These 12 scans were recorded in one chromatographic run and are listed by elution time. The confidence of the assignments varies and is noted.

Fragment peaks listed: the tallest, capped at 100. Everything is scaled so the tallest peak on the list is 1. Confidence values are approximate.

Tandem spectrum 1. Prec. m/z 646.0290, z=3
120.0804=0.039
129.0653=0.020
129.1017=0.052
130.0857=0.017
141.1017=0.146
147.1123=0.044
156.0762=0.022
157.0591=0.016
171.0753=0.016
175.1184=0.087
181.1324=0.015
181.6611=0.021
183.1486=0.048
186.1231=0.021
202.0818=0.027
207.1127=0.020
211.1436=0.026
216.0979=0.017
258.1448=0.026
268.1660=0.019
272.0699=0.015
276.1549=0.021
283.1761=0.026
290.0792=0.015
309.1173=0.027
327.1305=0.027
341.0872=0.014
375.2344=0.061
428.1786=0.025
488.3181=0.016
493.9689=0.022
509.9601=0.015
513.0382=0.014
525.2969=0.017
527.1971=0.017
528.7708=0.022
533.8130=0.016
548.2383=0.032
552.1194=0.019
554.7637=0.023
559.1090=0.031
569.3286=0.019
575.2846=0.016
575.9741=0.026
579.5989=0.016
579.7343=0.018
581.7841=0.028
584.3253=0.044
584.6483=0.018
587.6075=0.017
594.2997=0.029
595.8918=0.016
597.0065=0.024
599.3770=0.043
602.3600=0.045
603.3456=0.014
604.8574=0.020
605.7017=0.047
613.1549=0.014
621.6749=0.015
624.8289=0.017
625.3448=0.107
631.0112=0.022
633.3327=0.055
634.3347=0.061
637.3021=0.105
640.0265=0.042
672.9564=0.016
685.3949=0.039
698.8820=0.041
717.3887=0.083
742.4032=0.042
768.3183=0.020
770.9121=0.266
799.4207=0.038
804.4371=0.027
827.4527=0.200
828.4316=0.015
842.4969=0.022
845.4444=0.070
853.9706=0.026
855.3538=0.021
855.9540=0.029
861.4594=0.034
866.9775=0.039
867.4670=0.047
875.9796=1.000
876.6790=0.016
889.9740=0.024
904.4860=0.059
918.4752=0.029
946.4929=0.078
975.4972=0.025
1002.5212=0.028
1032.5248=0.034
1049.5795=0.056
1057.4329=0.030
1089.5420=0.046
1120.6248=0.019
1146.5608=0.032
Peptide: K(+57.02)PLGSSTAAPQRPIATQR [leaning]; (+57.02)-KPLGSSTAAPQRPIATQR [doubtful]
Explained peaks, taking the likeliest candidate:
mz,ion
175.12,y1
685.39,y6
533.81,y9++
569.33,y10++
604.86,y11++
698.88,y13++
742.40,y14++
770.91,y15++
827.45,y16++
875.98,y17++
584.33,y17+++
283.18,b2
799.42,b8
1049.58,y9-NH3
525.30,y9-NH3++
1120.62,y10-NH3
866.98,y17-H2O++
867.47,y17-NH3++
640.03,precursor-H2O+++
183.15,internal PL-CO
211.14,internal PL
258.14,internal LGS
268.17,internal PLG

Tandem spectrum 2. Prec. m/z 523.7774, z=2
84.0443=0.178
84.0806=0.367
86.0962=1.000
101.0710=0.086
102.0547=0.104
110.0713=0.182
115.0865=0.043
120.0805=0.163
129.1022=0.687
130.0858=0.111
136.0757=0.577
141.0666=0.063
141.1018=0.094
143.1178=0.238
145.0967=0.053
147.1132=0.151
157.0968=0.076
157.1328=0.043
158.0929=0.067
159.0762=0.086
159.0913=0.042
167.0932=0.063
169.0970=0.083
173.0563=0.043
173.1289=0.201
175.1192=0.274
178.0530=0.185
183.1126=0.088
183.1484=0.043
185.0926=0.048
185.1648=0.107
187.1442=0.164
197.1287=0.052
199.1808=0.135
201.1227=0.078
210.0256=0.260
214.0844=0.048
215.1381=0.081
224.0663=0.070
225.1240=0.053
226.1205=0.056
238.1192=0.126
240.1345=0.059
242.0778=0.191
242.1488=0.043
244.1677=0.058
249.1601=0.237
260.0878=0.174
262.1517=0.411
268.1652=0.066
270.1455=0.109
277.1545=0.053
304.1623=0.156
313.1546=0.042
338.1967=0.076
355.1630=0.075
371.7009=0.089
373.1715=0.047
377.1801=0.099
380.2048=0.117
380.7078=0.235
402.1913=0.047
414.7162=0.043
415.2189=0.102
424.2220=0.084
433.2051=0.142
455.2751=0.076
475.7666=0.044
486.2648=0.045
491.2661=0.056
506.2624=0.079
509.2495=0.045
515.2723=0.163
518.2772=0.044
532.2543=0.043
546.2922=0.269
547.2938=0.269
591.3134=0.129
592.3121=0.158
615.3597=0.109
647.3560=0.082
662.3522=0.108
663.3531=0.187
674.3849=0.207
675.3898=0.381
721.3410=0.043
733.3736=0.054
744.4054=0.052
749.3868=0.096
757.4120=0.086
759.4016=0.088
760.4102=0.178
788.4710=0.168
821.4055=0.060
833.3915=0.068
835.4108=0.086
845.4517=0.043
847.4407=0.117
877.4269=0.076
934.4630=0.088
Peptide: (+27.99)-GSSLKIEER [tentative]; GS(+27.99)SLKIEER [doubtful]
Explained peaks, taking the likeliest candidate:
mz,ion
175.12,y1
304.16,y2
433.21,y3
546.29,y4
674.38,y5
173.06,b2
260.09,b3
373.17,b4
158.09,y1-NH3
242.08,b3-H2O
355.16,b4-H2O
84.04,imm(E-H2O)
84.08,imm(K-NH3)
86.10,imm(L/I)
102.05,imm(E)

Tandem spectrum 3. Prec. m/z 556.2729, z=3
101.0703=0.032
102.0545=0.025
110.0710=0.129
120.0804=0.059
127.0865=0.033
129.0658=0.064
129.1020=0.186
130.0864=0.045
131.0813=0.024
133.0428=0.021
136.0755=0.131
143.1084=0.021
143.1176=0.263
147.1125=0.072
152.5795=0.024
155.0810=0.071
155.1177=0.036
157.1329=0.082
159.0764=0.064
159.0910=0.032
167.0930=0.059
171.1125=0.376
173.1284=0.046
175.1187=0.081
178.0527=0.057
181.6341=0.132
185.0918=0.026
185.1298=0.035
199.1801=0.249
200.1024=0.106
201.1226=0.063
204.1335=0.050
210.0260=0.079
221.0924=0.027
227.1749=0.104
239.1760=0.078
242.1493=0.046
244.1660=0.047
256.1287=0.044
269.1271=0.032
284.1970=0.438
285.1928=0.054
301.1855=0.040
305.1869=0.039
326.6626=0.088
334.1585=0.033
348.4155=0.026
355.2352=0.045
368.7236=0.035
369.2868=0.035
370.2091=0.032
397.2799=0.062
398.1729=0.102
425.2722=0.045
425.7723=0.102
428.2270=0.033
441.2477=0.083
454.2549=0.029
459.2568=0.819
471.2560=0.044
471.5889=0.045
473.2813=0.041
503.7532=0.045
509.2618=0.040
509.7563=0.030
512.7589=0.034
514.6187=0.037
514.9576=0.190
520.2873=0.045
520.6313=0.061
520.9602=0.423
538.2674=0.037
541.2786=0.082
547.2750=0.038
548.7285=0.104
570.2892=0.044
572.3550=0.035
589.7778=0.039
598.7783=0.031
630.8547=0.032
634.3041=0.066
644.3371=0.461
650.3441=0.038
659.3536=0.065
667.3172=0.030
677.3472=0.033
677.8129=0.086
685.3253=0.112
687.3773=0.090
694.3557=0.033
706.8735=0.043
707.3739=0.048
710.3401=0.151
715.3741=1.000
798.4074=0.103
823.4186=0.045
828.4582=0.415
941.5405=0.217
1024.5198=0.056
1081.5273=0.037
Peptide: AGAISAS(+27.99)GPELEGAGHSK [tentative]
Explained peaks:
mz,ion
147.11,y1
428.23,y4
685.33,y7
798.41,y8
1024.52,y10
512.76,y10++
1081.53,y11
598.78,y12++
634.30,y13++
677.81,y14++
129.07,b2
200.10,b3
471.26,b6
129.10,y1-H2O
130.09,y1-NH3
538.27,y6-H2O
667.32,y7-H2O
334.16,y7-H2O++
503.75,y10-H2O++
589.78,y12-H2O++
101.07,a2
102.05,imm(E)
110.07,imm(H)

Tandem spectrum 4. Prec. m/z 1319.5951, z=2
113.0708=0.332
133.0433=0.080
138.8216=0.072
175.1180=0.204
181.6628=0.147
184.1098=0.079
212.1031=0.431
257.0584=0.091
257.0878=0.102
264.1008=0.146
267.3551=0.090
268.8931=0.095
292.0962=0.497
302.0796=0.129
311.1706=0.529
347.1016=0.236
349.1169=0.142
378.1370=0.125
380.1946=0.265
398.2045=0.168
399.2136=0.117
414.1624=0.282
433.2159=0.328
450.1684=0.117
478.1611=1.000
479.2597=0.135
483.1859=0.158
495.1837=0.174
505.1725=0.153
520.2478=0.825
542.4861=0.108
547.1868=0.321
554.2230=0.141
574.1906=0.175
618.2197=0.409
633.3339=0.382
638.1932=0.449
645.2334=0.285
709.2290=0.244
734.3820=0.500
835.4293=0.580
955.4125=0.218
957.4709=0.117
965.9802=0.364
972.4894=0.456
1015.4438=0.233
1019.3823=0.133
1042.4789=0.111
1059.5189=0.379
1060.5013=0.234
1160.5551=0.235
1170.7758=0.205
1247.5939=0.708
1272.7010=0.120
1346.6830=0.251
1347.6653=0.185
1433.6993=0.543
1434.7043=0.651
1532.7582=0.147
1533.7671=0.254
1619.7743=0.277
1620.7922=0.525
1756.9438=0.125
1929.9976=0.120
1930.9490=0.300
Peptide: (+57.02)-M(+15.99)SGEC(+57.02)APNVSVSVSTSHTTISGGGSR [leaning]
Explained peaks:
mz,ion
175.12,y1
433.22,y5
520.25,y6
633.33,y7
734.38,y8
835.43,y9
972.49,y10
1059.52,y11
1160.56,y12
1247.59,y13
1346.68,y14
1433.70,y15
1532.76,y16
1619.77,y17
292.10,b2
349.12,b3
478.16,b4
638.19,b5
709.23,b6
1019.38,b9
1042.48,y11-NH3
414.16,b4-CH4SO
574.19,b5-CH4SO
645.23,b6-CH4SO
264.10,a2
450.17,a4
184.11,internal PN-CO
212.10,internal PN
311.17,internal PNV
347.10,internal GEC(+57.02)
398.20,internal PNVS
133.04,imm(C(cam))
1434.70,y15 M+1
1533.77,y16 M+1

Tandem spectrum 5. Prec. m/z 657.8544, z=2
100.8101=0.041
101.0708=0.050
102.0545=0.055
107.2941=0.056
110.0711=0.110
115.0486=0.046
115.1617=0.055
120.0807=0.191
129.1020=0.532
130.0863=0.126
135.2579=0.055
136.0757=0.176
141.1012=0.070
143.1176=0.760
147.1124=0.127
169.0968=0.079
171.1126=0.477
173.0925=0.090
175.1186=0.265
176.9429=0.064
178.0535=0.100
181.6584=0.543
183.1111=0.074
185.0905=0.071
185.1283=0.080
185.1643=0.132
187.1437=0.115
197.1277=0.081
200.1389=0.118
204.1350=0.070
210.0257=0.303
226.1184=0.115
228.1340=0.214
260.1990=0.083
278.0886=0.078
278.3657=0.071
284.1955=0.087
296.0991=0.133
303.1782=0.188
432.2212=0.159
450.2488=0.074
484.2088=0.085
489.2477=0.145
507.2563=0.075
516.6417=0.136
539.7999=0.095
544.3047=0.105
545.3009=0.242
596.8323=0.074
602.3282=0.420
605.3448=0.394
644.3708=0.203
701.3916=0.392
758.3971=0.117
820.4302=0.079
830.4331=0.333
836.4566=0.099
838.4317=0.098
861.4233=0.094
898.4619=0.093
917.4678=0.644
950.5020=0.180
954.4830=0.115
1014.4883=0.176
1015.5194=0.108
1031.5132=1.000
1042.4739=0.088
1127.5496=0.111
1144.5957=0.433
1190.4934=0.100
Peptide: AVLNSE(+57.02)VLEQR [tentative]; AVLNSEVLE(+57.02)QR [doubtful]
Explained peaks, taking the likeliest candidate:
mz,ion
175.12,y1
303.18,y2
432.22,y3
545.30,y4
644.37,y5
830.43,y6
917.47,y7
1031.51,y8
1144.60,y9
171.11,b2
284.20,b3
1014.49,y8-NH3
507.26,y8-H2O++
1127.55,y9-NH3
143.12,a2
200.14,internal LN-CO
228.13,internal LN
101.07,imm(Q)
102.05,imm(E)

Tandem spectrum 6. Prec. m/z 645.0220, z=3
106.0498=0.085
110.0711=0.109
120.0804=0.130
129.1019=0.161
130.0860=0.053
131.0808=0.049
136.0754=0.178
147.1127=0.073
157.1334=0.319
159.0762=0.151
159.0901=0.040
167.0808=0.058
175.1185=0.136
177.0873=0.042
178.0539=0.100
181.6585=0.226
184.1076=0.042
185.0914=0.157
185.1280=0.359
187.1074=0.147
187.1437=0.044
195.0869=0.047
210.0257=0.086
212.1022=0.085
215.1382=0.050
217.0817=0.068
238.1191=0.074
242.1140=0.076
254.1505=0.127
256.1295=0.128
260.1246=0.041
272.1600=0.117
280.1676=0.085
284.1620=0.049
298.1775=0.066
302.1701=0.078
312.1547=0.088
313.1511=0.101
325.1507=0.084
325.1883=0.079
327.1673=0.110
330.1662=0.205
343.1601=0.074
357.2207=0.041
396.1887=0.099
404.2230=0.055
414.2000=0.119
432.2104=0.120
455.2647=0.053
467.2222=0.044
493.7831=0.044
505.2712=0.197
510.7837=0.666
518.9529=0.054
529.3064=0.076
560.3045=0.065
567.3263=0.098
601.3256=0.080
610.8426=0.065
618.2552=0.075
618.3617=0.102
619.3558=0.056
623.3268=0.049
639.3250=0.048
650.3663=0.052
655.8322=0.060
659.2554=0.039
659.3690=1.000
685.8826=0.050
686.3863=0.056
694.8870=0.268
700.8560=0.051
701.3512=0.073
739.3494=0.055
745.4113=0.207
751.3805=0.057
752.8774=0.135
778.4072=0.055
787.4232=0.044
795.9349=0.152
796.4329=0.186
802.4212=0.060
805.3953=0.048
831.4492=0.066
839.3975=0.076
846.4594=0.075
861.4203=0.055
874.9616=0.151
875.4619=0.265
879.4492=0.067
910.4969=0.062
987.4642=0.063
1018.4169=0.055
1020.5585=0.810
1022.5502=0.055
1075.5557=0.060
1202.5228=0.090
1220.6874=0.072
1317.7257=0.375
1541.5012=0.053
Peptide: IASATTAPSIPSH(+57.02)LSPGLR [leaning]
Explained peaks:
mz,ion
175.12,y1
529.31,y5
1020.56,y9
510.78,y9++
567.33,y10++
1220.69,y11
610.84,y11++
1317.73,y12
659.37,y12++
694.89,y13++
745.41,y14++
795.93,y15++
831.45,y16++
874.96,y17++
910.50,y18++
185.13,b2
272.16,b3
650.37,y12-H2O++
685.88,y13-H2O++
686.39,y13-NH3++
787.42,y15-NH3++
254.15,b3-H2O
325.19,b4-H2O
157.13,a2
131.08,internal AS-CO
159.08,internal AS
167.08,internal PS-H2O
185.09,internal PS
238.12,internal APS-H2O
242.11,internal SPG
256.13,internal APS
260.12,internal SAT
280.17,internal PSI-H2O
298.18,internal PSI
110.07,imm(H)
796.43,y15++ M+1
875.46,y17++ M+1

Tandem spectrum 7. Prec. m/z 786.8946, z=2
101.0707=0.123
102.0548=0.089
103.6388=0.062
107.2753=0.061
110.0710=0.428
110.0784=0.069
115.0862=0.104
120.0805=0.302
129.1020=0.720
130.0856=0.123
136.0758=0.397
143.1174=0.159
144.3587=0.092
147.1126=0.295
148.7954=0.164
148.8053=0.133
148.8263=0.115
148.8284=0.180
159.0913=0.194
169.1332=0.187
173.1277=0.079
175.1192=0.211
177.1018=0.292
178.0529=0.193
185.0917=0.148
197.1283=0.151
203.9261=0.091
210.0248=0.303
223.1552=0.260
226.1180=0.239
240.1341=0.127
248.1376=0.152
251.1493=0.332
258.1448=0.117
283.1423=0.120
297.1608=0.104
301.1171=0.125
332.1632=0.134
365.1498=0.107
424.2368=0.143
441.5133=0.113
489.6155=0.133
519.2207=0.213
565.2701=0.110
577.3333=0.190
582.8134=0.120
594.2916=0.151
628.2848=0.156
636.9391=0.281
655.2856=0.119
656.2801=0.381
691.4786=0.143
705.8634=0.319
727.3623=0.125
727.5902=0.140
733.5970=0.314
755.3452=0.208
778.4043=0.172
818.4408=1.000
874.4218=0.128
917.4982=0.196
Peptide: (+57.02)-FADQHVPGSPFSVK [doubtful]
Explained peaks:
mz,ion
147.11,y1
577.33,y5
818.44,y8
519.22,b4
656.28,b5
755.35,b6
129.10,y1-H2O
130.09,y1-NH3
582.81,y11-H2O++
177.10,a1
248.14,a2
628.28,a5
101.07,imm(Q)
110.07,imm(H)
120.08,imm(F)

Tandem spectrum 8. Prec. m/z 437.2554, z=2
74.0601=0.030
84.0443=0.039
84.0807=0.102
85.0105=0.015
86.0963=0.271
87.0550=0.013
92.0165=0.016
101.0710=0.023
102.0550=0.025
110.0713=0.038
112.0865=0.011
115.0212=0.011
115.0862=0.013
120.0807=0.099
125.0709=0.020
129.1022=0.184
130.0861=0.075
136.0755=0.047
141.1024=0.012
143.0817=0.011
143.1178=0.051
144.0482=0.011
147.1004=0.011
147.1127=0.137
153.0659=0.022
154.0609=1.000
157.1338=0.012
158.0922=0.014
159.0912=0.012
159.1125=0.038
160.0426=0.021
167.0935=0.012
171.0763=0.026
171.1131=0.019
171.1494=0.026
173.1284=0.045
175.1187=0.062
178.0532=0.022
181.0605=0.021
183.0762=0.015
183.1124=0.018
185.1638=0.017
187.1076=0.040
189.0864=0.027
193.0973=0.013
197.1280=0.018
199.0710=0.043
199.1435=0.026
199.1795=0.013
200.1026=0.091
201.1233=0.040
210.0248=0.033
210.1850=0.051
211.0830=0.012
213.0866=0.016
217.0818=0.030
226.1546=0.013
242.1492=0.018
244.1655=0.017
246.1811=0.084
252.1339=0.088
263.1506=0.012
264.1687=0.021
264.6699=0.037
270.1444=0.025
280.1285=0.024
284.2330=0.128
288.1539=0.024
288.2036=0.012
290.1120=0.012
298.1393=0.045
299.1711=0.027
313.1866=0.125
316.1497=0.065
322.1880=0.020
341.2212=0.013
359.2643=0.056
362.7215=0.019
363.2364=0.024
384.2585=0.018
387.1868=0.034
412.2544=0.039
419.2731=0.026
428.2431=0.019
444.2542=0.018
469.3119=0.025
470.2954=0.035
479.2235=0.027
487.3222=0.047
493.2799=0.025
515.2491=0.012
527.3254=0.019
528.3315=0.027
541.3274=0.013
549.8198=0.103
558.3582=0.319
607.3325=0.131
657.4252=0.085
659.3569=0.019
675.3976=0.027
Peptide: (+27.99)-STVAQLVK [leaning]; S(+27.99)TVAQLVK [doubtful]
Explained peaks, taking the likeliest candidate:
mz,ion
147.11,y1
246.18,y2
359.26,y3
487.32,y4
244.17,y4++
558.36,y5
657.43,y6
217.08,b2
316.15,b3
387.19,b4
515.25,b5
129.10,y1-H2O
130.09,y1-NH3
469.31,y4-H2O
470.30,y4-NH3
199.07,b2-H2O
298.14,b3-H2O
189.09,a2
288.15,a3
299.17,internal VAQ
313.19,internal AQL
412.25,internal VAQL
74.06,imm(T)
84.04,imm(Q-NH3)
84.08,imm(K-NH3)
86.10,imm(L/I)
101.07,imm(Q)

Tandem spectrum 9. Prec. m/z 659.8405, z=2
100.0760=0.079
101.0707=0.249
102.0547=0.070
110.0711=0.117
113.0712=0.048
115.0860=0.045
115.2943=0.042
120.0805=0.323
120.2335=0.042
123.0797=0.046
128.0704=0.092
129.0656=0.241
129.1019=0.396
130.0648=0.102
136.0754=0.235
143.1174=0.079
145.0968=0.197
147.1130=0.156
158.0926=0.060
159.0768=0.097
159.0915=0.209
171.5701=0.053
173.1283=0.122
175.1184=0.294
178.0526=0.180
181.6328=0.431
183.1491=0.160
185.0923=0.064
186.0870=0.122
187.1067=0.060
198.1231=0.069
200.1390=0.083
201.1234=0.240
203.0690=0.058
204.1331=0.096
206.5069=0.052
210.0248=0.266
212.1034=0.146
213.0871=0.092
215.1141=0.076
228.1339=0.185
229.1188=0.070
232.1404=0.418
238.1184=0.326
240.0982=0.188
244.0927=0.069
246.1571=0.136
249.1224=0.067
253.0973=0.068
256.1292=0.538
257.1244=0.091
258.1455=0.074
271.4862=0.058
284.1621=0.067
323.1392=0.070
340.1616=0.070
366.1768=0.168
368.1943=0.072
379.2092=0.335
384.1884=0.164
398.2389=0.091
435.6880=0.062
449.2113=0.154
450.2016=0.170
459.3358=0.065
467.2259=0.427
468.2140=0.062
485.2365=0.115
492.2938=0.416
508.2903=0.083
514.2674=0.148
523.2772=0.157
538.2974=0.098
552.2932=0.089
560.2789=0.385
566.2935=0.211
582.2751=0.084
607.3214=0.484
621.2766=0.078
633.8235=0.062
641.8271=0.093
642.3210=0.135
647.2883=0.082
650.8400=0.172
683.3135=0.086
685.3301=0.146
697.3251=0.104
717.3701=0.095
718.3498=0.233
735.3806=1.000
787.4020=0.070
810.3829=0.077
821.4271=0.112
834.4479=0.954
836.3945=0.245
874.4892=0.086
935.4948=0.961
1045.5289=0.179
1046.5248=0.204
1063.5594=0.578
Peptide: (+27.99)-VQQTVQDLFGR [fairly confident]
Explained peaks:
mz,ion
175.12,y1
232.14,y2
379.21,y3
492.29,y4
607.32,y5
735.38,y6
368.19,y6++
834.45,y7
935.49,y8
1063.56,y9
128.07,b1
256.13,b2
384.19,b3
485.24,b4
158.09,y1-NH3
215.11,y2-NH3
717.37,y6-H2O
718.35,y6-NH3
1046.52,y9-NH3
523.28,y9-H2O++
238.12,b2-H2O
366.18,b3-H2O
467.23,b4-H2O
468.21,b4-NH3
566.29,b5-H2O
100.08,a1
228.13,a2
650.84,precursor-H2O++
173.13,internal TV-CO
201.12,internal TV
229.12,internal DL
244.09,internal QD
257.12,internal QQ
101.07,imm(Q)
120.08,imm(F)

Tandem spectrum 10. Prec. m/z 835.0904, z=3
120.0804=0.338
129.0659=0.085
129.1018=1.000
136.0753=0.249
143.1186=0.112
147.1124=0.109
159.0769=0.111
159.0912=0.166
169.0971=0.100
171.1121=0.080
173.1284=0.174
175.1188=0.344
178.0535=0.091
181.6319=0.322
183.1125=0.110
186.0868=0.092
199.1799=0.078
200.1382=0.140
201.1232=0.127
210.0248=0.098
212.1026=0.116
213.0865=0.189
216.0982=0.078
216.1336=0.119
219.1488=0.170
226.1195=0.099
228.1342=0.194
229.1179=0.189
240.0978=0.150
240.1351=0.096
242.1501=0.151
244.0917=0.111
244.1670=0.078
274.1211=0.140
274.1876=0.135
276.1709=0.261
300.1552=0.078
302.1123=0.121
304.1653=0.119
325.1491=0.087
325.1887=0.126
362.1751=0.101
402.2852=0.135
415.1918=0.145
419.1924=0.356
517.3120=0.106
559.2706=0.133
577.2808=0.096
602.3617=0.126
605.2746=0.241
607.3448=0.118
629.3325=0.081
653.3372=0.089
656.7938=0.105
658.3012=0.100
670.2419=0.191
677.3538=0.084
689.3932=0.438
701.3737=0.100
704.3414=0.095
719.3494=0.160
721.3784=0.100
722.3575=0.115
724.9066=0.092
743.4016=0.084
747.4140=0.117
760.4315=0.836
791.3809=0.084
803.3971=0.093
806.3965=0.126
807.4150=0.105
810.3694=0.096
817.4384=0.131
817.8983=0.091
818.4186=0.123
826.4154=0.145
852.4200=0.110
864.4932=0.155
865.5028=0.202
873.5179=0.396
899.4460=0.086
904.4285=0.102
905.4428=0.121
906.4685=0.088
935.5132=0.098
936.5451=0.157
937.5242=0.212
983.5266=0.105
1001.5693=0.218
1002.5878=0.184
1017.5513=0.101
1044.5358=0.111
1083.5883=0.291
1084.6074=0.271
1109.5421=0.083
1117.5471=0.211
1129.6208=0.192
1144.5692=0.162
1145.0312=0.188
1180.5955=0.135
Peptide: (+57.02)-VFDWIDANLNEQQIASNTLVR [leaning]
Explained peaks:
mz,ion
175.12,y1
274.19,y2
602.36,y5
689.39,y6
760.43,y7
873.52,y8
1001.57,y9
1129.62,y10
743.40,y13++
304.17,b2
419.19,b3
605.27,b4
129.10,a1
276.17,a2
577.28,a4
300.16,internal IDA
120.08,imm(F)
159.09,imm(W)

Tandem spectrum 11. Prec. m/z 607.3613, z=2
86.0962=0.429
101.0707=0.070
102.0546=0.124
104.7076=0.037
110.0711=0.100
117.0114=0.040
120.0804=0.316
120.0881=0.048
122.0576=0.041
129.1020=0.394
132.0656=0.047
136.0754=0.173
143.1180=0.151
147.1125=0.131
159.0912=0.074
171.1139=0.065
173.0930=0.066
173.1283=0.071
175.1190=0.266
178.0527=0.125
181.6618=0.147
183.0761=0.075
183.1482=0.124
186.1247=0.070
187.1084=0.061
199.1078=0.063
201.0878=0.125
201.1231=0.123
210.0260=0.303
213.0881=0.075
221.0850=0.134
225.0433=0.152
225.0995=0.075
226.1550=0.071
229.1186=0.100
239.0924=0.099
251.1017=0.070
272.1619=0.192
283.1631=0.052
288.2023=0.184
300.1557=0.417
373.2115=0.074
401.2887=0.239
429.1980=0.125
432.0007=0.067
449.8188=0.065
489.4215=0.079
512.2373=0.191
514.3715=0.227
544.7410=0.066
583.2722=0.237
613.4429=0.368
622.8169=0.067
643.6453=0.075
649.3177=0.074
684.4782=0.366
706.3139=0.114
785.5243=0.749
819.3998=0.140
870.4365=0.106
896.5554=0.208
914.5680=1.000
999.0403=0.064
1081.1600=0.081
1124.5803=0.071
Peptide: (+27.99)-TAVETAVLLLR [fairly confident]
Explained peaks:
mz,ion
175.12,y1
288.20,y2
401.29,y3
514.37,y4
613.44,y5
684.48,y6
785.52,y7
914.57,y8
201.09,b2
300.16,b3
429.20,b4
896.56,y8-H2O
183.08,b2-H2O
512.24,b5-H2O
583.27,b6-H2O
102.05,a1
173.09,a2
272.16,a3
143.12,internal AV-CO
171.11,internal AV
201.12,internal VE-CO
229.12,internal VE
86.10,imm(L/I)

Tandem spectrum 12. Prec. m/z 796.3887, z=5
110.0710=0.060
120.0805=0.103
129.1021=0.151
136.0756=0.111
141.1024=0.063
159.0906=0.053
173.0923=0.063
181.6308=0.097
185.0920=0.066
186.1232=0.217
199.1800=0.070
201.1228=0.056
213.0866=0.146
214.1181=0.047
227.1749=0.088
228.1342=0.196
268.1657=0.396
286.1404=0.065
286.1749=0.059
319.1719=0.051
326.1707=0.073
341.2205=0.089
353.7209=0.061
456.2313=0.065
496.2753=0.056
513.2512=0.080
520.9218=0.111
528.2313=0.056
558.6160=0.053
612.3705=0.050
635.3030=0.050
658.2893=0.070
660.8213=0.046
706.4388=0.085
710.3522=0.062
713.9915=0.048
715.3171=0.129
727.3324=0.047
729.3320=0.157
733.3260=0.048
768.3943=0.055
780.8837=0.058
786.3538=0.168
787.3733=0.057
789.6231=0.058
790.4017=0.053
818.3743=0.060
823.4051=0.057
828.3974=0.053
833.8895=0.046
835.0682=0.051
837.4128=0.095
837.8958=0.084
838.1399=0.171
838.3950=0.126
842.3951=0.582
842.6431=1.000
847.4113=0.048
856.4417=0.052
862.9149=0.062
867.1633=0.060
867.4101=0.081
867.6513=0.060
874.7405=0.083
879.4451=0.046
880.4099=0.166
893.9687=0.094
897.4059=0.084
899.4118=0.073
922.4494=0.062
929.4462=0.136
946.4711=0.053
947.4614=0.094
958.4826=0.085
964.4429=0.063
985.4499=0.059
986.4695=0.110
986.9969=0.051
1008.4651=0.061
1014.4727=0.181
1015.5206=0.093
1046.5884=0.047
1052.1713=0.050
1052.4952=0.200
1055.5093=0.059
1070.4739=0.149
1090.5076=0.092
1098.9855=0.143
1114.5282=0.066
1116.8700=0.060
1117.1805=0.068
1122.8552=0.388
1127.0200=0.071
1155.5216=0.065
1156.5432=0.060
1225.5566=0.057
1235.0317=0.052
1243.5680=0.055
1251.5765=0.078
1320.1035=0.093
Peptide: none found

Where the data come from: Source species: Mus musculus. Conditions of this sample: material: keratinocytes; genotype: Cre-inducible TurboID-MAP3K1 transgenic. Proteins were proteolysed with trypsin. Instrument = Orbitrap Eclipse; fragmentation = HCD.